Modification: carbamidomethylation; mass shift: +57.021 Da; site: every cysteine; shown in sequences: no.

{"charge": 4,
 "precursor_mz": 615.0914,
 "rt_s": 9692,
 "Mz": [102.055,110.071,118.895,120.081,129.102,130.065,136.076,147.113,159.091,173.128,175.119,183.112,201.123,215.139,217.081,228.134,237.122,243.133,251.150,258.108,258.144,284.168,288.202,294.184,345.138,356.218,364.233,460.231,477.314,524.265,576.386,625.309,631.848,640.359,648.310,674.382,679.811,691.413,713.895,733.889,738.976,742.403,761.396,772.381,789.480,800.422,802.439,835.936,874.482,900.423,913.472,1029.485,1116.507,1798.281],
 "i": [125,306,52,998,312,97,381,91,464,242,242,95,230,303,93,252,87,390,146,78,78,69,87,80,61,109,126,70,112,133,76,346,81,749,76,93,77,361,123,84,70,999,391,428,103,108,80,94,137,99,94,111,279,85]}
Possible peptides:
#1 HLILVDPWGFPLRPTNPSEIR	99%
Formula: C115H177N31O29
Monoisotopic mass: 2456.3328 Da
Share of listed intensity explained: 54%
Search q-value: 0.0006
From protein: (Lyso)-N-acylphosphatidylethanolamine lipase (ABHD4, Q8TB40)
Fragment ions: 175.119 [y1], 288.202 [y2], 913.472 [y8], 640.359 [y11++], 713.895 [y12++], 742.403 [y13++], 251.150 [b2], 364.233 [b3], 477.314 [b4], 576.386 [b5], 691.413 [b6], 631.848 [y11-NH3++], 733.889 [y13-NH3++], 215.139 [int. EI-CO], 217.081 [int. SE], 243.133 [int. EI], 102.055 [imm. E], 110.071 [imm. H], 120.081 [imm. F], 159.091 [imm. W]

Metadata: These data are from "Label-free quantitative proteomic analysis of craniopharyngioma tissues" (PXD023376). The sample was prepared from Homo sapiens. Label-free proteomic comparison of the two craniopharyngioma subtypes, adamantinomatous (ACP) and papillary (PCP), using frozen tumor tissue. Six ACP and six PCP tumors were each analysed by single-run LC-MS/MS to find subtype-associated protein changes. Experimental condition: material: tumor tissue; clinical group: adamantinomatous craniopharyngioma. Protease for the digest: trypsin. Peptides were fragmented with HCD and the spectra were recorded on Q Exactive Plus.